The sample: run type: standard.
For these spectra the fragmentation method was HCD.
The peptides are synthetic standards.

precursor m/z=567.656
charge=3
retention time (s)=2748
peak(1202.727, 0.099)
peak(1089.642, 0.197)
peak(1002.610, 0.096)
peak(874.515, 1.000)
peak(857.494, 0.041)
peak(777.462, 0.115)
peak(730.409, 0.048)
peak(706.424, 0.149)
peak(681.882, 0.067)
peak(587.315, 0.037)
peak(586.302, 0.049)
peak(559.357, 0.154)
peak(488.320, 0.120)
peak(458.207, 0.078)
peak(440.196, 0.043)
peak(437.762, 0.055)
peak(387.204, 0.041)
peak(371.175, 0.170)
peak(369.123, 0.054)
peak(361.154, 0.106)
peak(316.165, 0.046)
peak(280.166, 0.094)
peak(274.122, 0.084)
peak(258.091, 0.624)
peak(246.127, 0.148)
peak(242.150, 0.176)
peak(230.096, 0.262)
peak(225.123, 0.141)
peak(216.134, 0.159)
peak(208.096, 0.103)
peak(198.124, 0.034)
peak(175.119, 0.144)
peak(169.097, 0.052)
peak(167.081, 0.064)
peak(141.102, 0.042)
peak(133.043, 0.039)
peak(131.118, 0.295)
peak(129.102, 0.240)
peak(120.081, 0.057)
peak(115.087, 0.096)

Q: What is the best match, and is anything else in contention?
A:
1. IQPC(+57.02)LSKPAFASLLR (99%)

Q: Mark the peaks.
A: 120.081: immonium F | 133.043: immonium C(cam) | 141.102: internal-PA-CO | 169.097: internal-PA | 175.119: y1 | 198.124: internal-SK-H2O | 216.134: internal-SK | 225.123: b2-NH3 | 230.096: internal-PC(+57.02)-CO | 242.150: b2 | 246.127: internal-C(+57.02)L-CO | 258.091: internal-PC(+57.02) | 274.122: internal-C(+57.02)L | 316.165: internal-PAF | 361.154: internal-C(+57.02)LS | 371.175: internal-PC(+57.02)L | 387.204: internal-PAFA | 437.762: y8++ | 458.207: internal-PC(+57.02)LS | 488.320: y4 | 559.357: y5 | 586.302: internal-PC(+57.02)LSK | 587.315: internal-PAFASL | 681.882: y12++ | 706.424: y6 | 730.409: y13++ | 777.462: y7 | 857.494: y8-NH3 | 874.515: y8 | 1002.610: y9 | 1089.642: y10 | 1202.727: y11

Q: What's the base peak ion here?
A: m/z 874.515 is assigned as y8, that is, the last 8 residues (PAFASLLR), charge 1+.